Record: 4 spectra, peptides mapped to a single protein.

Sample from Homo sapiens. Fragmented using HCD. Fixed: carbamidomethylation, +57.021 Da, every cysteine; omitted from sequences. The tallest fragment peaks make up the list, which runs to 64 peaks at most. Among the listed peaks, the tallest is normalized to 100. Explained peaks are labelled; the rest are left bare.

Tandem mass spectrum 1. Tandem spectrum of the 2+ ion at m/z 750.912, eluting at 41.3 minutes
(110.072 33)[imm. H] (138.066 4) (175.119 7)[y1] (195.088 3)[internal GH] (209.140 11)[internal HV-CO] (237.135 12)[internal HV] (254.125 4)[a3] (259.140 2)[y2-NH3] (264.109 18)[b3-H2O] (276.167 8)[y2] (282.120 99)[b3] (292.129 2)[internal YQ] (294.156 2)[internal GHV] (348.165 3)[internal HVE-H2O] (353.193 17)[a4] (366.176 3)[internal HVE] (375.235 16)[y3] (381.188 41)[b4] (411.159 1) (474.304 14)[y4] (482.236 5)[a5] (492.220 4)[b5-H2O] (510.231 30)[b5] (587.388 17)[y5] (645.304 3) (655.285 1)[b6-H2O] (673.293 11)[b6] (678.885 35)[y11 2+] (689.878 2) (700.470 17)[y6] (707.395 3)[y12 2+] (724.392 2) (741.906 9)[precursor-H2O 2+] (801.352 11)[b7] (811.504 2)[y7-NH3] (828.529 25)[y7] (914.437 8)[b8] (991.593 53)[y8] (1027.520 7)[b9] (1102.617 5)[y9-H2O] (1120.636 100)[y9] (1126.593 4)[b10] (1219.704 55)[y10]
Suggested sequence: SGHVEYQILVVTR
Confidence in the match: 99%

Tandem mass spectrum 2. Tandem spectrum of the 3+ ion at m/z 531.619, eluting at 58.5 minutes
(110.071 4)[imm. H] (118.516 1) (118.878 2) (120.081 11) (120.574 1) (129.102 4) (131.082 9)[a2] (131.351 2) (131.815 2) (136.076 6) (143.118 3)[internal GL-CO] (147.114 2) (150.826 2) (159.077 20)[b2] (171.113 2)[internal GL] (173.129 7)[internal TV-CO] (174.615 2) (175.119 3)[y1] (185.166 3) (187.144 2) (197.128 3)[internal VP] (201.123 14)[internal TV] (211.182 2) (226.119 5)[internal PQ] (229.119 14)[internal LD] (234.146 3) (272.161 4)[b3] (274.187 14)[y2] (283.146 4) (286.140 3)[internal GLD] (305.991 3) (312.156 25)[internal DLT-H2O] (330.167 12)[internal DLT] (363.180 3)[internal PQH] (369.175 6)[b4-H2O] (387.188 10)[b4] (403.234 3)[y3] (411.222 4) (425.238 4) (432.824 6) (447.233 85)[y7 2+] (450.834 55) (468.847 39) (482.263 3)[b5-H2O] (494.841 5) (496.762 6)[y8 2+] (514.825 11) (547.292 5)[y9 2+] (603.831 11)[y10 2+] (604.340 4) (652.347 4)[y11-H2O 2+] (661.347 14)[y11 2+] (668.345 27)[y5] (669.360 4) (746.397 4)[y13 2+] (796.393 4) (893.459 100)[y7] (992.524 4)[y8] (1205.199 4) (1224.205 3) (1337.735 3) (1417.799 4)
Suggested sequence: TGLDLTVPQHQEVR
Confidence in the match: 99%

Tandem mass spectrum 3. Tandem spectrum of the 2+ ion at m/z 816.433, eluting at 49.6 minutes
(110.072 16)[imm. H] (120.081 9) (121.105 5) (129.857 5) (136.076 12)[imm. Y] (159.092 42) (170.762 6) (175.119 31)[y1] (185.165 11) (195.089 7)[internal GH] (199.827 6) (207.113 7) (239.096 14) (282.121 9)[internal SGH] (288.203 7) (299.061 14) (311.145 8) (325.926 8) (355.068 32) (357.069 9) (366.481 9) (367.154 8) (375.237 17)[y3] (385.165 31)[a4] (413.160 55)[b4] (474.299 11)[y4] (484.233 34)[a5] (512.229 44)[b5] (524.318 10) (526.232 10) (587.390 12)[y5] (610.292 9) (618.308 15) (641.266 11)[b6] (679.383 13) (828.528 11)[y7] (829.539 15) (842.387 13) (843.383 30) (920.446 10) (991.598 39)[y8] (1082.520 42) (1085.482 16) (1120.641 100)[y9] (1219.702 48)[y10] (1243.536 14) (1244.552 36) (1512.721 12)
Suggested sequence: MSGHVEYQILVVTR
Confidence in the match: 99%

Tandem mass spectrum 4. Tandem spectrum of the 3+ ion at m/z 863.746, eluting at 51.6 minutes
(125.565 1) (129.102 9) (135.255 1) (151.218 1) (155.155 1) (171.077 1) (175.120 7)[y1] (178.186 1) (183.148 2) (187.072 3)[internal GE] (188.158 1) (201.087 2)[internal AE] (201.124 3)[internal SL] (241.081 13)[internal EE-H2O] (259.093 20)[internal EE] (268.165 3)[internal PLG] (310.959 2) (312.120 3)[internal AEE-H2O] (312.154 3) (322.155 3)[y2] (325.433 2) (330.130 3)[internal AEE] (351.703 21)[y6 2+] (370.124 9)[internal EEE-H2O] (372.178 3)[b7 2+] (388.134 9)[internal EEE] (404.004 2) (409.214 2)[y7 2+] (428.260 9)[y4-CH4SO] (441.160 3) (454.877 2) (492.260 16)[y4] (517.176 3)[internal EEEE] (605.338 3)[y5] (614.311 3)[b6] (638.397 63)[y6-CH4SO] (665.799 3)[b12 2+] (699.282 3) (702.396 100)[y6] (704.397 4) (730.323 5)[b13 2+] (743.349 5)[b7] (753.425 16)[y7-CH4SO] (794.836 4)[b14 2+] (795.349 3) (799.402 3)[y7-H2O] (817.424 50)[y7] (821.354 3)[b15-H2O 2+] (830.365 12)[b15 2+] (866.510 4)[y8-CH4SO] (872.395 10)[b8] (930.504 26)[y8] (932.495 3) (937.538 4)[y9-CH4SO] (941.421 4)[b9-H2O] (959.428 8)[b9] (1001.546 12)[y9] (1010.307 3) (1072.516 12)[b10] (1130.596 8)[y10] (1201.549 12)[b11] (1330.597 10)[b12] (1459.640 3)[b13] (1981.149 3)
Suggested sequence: LKGEDAEESLEEEEALDPLGIM[Oxidation]R
Confidence in the match: 99%

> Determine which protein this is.
HCLS1-binding protein 3 (HS1BP3, Q53T59).

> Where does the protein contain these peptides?
TGLDLTVPQHQEVR (18-31), MSGHVEYQILVVTR (35-48), SGHVEYQILVVTR (36-48), LKGEDAEESLEEEEALDPLGIMR (186-208).

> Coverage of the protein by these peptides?
covered=51; length=392 residues; coverage=13%